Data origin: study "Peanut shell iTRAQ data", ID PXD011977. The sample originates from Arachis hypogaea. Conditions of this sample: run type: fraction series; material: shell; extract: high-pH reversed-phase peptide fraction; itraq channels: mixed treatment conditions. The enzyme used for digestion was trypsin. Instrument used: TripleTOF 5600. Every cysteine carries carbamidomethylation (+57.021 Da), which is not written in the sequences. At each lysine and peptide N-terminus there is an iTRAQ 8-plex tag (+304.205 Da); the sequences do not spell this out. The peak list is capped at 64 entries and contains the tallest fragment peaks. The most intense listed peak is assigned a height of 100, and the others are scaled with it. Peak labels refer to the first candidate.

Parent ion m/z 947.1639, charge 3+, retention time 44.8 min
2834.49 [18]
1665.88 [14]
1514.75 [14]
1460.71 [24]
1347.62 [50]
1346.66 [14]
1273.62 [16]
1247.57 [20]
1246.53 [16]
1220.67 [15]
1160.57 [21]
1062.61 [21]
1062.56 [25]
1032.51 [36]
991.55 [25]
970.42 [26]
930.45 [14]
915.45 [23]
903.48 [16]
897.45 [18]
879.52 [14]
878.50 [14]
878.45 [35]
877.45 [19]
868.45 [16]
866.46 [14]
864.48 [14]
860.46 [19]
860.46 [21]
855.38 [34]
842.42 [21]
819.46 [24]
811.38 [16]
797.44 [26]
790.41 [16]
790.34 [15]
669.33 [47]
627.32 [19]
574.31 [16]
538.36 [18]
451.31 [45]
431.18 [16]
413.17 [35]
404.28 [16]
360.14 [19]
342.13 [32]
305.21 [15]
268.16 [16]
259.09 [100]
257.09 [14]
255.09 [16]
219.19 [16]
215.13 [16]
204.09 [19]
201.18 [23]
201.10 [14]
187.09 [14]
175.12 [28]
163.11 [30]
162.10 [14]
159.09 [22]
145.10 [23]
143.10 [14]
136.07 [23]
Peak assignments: 175.12: y1 +R; 574.31: y4 +WNV; 903.48: y7 +LSE; 1032.51: y8 +E; 1160.57: y9 +Q; 878.45: b6; 991.55: b7 +L; 1062.56: b8 +A; 159.09: immonium W; 305.21: cleaved tag
First choice: GEQSTALATATGSSLQELSEWNVR [0.90]
PTMs: only the fixed ones
Calculated monoisotopic mass: 2838.4302 Da
Intensity explained: 17%
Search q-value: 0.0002
Neutral mass: 2838.470 Da
Order taken from the database: G1-A6, T9-L15, L18-E20, W21-V23